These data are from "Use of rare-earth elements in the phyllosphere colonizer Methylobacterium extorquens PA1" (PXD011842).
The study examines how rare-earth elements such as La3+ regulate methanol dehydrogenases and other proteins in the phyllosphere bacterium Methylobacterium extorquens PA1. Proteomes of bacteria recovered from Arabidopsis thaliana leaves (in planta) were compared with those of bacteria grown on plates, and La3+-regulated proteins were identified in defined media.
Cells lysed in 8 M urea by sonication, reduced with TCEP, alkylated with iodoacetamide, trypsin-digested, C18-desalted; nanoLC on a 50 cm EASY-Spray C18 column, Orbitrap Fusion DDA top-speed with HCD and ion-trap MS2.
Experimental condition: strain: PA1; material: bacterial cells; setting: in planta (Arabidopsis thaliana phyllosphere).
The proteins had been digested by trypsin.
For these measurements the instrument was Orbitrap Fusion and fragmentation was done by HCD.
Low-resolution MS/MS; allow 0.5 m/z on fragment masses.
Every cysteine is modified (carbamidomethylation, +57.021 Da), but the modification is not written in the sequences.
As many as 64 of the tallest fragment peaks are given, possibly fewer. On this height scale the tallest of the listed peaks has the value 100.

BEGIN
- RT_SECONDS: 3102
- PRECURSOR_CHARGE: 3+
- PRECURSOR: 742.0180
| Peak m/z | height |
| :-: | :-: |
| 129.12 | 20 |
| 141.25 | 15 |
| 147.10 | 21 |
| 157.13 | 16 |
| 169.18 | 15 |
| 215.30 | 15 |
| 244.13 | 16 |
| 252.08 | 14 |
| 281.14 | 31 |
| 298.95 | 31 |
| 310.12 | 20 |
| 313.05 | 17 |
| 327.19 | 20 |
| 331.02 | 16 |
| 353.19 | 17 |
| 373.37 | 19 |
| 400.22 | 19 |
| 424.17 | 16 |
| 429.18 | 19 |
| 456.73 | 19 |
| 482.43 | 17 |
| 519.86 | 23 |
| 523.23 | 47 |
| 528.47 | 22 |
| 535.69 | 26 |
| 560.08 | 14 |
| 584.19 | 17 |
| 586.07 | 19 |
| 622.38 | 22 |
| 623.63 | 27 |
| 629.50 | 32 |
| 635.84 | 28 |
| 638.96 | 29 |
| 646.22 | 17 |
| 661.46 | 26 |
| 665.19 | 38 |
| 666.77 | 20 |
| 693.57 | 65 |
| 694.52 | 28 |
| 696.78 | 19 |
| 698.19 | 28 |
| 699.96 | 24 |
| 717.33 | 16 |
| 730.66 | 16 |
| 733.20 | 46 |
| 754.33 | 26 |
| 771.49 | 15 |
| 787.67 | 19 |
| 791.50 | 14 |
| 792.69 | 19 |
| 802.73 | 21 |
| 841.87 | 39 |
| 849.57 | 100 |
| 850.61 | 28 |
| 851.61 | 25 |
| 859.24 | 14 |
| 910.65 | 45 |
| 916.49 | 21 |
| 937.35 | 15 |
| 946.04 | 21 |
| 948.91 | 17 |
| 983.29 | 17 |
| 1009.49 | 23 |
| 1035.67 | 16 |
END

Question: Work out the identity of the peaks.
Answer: y1+ +K at 147.10, y2+ +Y at 310.12, y3+ +N at 424.17, y4+ +V at 523.23, y5+ +V at 622.38, y6+ +A at 693.57, y8+ +GV at 849.57, y10+ +SV at 1035.67, b3+ +MMH at 400.22, b8+ at 859.24, b12++ at 638.96, y1-H2O+ at 129.12, b7-H2O+ at 754.33, y6+ iso1 at 694.52, y8+ iso1 at 850.61

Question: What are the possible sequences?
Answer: MMHGDISSSQDSVGVAVVNYK
Reliability: 0.99
Other contenders: nothing close

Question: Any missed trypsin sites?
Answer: Missed sites: 0.